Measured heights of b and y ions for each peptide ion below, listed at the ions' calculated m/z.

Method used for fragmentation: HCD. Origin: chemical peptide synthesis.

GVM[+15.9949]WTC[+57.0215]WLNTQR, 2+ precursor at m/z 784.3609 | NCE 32
157.097	310	b2
175.119	180	y1
303.178	120	y2
304.133	649	b3
404.225	180	y3
409.219	50	y6++
490.212	40	b4
518.268	519	y4
591.260	70	b5
631.352	390	y5
817.432	470	y6
977.462	909	y7
1078.510	999	y8
1264.589	779	y9

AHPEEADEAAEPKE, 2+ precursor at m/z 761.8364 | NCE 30
209.103	999	b2
435.199	10	b4
564.241	20	b5
573.288	20	y5
635.278	10	b6
644.325	20	y6
657.788	160	y12++
726.318	40	y13++
750.305	30	b7
773.368	30	y7
879.348	30	b8
888.395	20	y8
950.385	40	b9
959.432	20	y9
1088.474	30	y10
1217.517	30	y11
1314.570	639	y12

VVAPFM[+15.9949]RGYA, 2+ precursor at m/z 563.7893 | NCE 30
199.144	779	b2
253.118	30	y2
270.181	200	b3
380.676	40	y6++
429.202	999	y7++
464.721	649	y8++
466.241	70	y4
613.276	70	y5
760.345	130	y6
857.397	649	y7
928.435	709	y8
1027.503	50	y9

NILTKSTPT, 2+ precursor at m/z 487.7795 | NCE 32
120.066	240	y1
217.118	909	y2
228.134	699	b2
318.166	140	y3
341.218	160	b3
374.216	40	y7++
442.266	50	b4
533.293	260	y5
634.341	669	y6
747.425	999	y7
758.441	40	b7

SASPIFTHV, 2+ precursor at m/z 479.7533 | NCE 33
118.086	40	y1
159.076	939	b2
246.108	220	b3
255.145	809	y2
308.676	20	y5++
343.161	10	b4
356.193	480	y3
357.203	999	y6++
400.719	90	y7++
503.261	869	y4
616.345	480	y5
713.398	420	y6
800.430	160	y7